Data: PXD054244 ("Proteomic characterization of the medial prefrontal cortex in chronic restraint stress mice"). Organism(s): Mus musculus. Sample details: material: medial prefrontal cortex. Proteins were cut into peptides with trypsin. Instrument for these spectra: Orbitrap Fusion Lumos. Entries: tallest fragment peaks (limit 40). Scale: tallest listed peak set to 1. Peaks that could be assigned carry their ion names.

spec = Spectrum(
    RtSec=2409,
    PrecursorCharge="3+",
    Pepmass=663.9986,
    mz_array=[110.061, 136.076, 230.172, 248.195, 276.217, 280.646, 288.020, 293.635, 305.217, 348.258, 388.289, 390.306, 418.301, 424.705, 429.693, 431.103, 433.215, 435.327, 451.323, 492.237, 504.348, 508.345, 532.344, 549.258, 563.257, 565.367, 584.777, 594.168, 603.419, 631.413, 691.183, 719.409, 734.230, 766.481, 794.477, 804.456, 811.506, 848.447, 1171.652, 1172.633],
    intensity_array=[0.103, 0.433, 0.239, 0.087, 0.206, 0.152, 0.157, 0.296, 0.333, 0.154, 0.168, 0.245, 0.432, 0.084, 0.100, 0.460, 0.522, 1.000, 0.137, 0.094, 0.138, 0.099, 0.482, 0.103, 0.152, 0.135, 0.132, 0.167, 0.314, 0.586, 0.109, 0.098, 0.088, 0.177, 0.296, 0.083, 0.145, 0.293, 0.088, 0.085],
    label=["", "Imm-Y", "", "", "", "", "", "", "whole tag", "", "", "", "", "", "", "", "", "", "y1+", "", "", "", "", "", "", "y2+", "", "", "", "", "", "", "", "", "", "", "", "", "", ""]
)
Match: [TMTpro]-EAGDFYYM[Oxidation]AGNK[TMTpro] (45%); anything else (55%)